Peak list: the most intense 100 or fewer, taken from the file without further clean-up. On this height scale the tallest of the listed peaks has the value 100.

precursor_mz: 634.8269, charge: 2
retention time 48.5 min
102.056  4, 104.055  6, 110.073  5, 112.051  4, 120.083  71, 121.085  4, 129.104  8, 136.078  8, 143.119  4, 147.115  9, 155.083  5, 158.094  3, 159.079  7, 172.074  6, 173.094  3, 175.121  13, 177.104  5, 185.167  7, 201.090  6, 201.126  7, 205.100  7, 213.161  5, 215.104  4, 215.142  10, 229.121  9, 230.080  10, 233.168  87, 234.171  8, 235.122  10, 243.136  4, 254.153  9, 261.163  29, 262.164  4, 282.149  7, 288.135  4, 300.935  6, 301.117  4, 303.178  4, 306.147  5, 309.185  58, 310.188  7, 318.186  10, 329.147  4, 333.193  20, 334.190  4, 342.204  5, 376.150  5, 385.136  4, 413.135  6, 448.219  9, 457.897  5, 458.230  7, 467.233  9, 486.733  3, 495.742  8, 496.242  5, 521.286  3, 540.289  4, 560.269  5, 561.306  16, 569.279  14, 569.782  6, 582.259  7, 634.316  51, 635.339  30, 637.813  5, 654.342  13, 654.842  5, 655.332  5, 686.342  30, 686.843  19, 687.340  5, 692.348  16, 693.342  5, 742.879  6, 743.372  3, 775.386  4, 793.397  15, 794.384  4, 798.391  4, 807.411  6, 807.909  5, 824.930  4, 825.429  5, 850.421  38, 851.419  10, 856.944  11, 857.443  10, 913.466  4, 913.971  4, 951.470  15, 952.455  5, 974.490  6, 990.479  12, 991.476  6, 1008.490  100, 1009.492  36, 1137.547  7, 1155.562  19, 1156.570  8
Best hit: IFGTGTMLDSAR
Confidence: 99%
Alternatives: none
Modifications: none; Chemical formula: C54H89N15O18S; Calculated monoisotopic mass: 1267.6231 Da; Precursor mass error: +12.7 ppm; Matched intensity: 56%; Backbone bonds with an ion: 10 of 11; Protein's organism: Carnobacterium maltaromaticum; Measured neutral mass: 1267.639 Da; Stretches of unproven order: S10-A11
Explained peaks:
104.055,M immonium
120.083,F immonium
121.085,F immonium M+1
158.094,y1-NH3+
159.079,internal-GT
175.121,y1+
177.104,internal-FG-CO
201.126,internal-LD-CO
205.100,internal-FG
229.121,internal-LD
233.168,a2+
234.171,a2+ M+1
261.163,b2+
262.164,b2+ M+1
288.135,internal-FGT-H2O
306.147,internal-FGT
318.186,b3+
333.193,y3+
448.219,y4+
467.233,y9-H2O++
495.742,y10-H2O++
496.242,y10-H2O++ M+1
561.306,y5+
569.279,y11-H2O++
569.782,y11-H2O++ M+1
692.348,y6+
775.386,y7-H2O+
793.397,y7+
850.421,y8+
851.419,y8+ M+1
951.470,y9+
990.479,y10-H2O+
991.476,y10-H2O+ M+1
1008.490,y10+
1009.492,y10+ M+1
1137.547,y11-H2O+
1155.562,y11+
1156.570,y11+ M+1

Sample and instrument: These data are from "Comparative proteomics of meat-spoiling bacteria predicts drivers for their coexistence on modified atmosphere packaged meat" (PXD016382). Recorded for this sample: material: bacterial cells; medium: meat simulation medium; time: exponential growth phase. Digestion was done with trypsin. Tandem mass spectra were obtained on Q Exactive HF-X by means of HCD fragmentation.